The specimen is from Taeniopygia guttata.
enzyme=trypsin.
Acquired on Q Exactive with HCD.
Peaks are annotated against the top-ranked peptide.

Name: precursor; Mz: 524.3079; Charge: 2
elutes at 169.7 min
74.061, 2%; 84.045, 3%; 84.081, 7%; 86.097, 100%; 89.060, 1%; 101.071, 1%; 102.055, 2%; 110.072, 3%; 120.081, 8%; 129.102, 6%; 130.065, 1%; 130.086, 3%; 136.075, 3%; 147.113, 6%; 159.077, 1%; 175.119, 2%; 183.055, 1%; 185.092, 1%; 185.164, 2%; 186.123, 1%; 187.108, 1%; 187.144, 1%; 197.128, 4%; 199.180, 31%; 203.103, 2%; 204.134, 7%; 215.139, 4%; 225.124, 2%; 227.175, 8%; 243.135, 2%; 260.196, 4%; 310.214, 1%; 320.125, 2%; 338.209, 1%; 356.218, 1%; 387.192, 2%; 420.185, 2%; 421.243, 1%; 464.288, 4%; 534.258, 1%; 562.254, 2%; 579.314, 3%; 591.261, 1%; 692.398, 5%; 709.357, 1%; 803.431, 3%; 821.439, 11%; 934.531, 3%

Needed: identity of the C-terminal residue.
Lysine, K.

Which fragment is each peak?
y1 147.11, y2 260.20, y4 464.29, y5 579.31, y6 692.40, y7 821.44, y8 934.53, b2 227.18, b3 356.22, y1-H2O 129.10, y1-NH3 130.09, y7-H2O 803.43, b3-H2O 338.21, a2 199.18, internal-LE-CO 215.14, internal-LE-H2O 225.12, internal-LE 243.14, internal-DGF 320.13, immonium E-H2O 84.05, immonium K-NH3 84.08, immonium L/I 86.10, immonium E 102.06, immonium F 120.08

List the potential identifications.
LLELDGFLK
Assignment confidence: 99%
Not ruled out: none

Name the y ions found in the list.
y1, y2, y4, y5, y6, y7 and y8.

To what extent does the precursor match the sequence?
Expected m/z 524.3079; deviation 0.0 ppm.